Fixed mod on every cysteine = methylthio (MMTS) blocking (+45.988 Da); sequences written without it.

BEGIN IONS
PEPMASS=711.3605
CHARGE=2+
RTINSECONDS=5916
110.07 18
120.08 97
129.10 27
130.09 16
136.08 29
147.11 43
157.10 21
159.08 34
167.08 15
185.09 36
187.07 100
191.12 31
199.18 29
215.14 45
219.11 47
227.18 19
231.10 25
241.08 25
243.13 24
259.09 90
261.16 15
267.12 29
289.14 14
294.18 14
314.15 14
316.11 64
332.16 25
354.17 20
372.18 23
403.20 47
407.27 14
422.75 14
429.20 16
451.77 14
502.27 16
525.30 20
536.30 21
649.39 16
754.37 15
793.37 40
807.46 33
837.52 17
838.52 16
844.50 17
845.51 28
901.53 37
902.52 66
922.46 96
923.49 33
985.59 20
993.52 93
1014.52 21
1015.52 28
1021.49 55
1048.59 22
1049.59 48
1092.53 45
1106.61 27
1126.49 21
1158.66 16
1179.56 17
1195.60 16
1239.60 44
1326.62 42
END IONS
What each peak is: 147.11 y1 +K; 294.18 y2 +F; 407.27 y3 +I; 536.30 y4 +E; 649.39 y5 +L; 807.46 y7 +SA; 993.52 y9 +AD; 1106.61 y10 +L; 187.07 b2 +GE; 316.11 b3 +E; 429.20 b4 +L; 129.10 y1-H2O; 130.09 y1-NH3; 159.08 a2; 354.17 internal-EEL-H2O; 372.18 internal-EEL; 120.08 F immonium
Match: GEELADSALEIFK
Chance of being right: 99%
Next best: -
Mods: none; Elemental formula: C63H100N14O23; Theoretical neutral mass: 1420.7086 Da; Share of listed intensity explained: 32%; Bond coverage: 9 of 12; From protein: Transforming growth factor-beta-induced protein ig-h3 (Tgfbi, D4A8G5); Location: 643-655; Measured neutral mass: 1420.706 Da

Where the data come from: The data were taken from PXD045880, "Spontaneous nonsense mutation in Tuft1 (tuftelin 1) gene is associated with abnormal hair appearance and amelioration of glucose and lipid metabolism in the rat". Source species: Rattus norvegicus. Sample details: strain: BXH6 recombinant inbred; material: liver; genotype: Tuft1 nonsense mutant. enzyme=trypsin. Data were collected with HCD fragmentation on Orbitrap Exploris 480.